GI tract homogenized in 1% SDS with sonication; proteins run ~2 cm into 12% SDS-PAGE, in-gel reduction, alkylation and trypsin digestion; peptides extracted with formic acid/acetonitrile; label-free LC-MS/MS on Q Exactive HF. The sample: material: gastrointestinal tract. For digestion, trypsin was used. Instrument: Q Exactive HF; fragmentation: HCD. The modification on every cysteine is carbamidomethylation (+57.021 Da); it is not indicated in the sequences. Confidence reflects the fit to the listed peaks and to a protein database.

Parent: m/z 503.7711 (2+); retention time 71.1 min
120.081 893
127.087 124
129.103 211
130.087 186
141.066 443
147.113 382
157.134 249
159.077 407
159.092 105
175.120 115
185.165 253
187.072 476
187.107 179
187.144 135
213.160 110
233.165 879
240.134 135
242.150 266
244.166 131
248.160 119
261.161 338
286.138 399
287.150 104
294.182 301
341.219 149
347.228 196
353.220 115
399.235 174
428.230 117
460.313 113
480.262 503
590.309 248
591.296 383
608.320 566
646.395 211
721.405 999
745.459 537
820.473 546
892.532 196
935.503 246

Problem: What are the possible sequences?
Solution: ADVLQWFK
Confidence in the match: 0.99

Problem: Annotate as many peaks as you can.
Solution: y5 = 721.405, F immonium = 120.081, y4 = 608.320, y6 = 820.473, y3 = 480.262, b2 = 187.072, a2 = 159.077, b3 = 286.138, y4-NH3 = 591.296, y1 = 147.113, y2 = 294.182, internal LQ = 242.150, internal VL-CO = 185.165, y4-H2O = 590.309, y7 = 935.503, y1-H2O = 129.103, y1-NH3 = 130.087, internal VLQ = 341.219, internal LQW = 428.230, internal VL = 213.160, W immonium = 159.092
Probably mixed in: LFVWIVTK (2+), giving y2 = 248.160, b2 = 261.161, y3 = 347.228, y4 = 460.313, y5 = 646.395, y6 = 745.459, y7 = 892.532